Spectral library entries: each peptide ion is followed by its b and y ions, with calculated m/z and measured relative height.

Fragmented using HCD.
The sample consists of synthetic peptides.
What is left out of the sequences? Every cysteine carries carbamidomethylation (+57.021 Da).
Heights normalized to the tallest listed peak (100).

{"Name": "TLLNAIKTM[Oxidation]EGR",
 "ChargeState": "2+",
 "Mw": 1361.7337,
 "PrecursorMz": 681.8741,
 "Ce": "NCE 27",
 "m_z": [175.119,215.139,232.140,328.223,361.183,442.266,508.218,513.303,518.266,574.808,609.266,626.387,631.350,737.361,850.445,855.530,921.482,1035.525,1131.608,1148.609],
 "i": [3.1,50.4,24.7,12.0,2.8,10.4,9.5,31.6,40.8,100.0,39.4,16.6,16.3,61.0,43.7,5.0,27.8,39.4,15.5,19.2],
 "annotation": ["y1","b2","y2","b3","y3","b4","y4","b5","y9^2","y10^2","y5","b6","y11^2","y6","y7","b8","y8","y9","b10","y10"]}

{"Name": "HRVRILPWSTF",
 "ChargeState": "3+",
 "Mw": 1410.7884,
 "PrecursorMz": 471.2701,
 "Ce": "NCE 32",
 "m_z": [166.086,267.134,388.256,436.783,529.822,573.338,623.862],
 "i": [100.0,18.6,16.0,15.2,30.2,32.8,12.2],
 "annotation": ["y1","y2","b6^2","b7^2","b8^2","b9^2","b10^2"]}

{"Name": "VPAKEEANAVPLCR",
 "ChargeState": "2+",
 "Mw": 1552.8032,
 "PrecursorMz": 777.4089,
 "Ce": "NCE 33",
 "m_z": [175.119,197.128,268.166,335.150,396.261,525.303,545.286,643.830,644.355,654.346,679.348,715.392,725.383,727.875,829.435,839.426,900.472,910.463,1009.531,1029.515,1158.557,1286.652,1357.689,1454.742],
 "i": [10.1,21.8,8.8,6.8,13.7,11.8,100.0,29.7,31.8,8.0,5.7,22.4,8.8,61.6,31.7,4.1,40.5,17.1,17.4,44.0,64.1,13.0,29.1,5.5],
 "annotation": ["y1","b2","b3","y2","b4","b5","y4","y11^2","y5","b6","y12^2","y6","b7","y13^2","y7","b8","y8","b9","b10","y9","y10","y11","y12","y13"]}

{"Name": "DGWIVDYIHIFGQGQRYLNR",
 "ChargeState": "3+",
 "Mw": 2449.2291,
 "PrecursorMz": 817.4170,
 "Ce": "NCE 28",
 "m_z": [359.135,472.219,546.289,571.287,619.823,676.365,686.314,744.895,801.437,849.378,882.968,940.482,962.462,990.016,1046.558,1099.521,1139.598],
 "i": [65.7,21.3,3.5,4.8,8.5,8.2,2.1,26.9,18.0,1.3,27.0,61.7,2.7,100.0,48.1,2.6,2.3],
 "annotation": ["b3","b4","y9^2","b5","y10^2","y11^2","b6","y12^2","y13^2","b7","y14^2","y15^2","b8","y16^2","y17^2","b9","y18^2"]}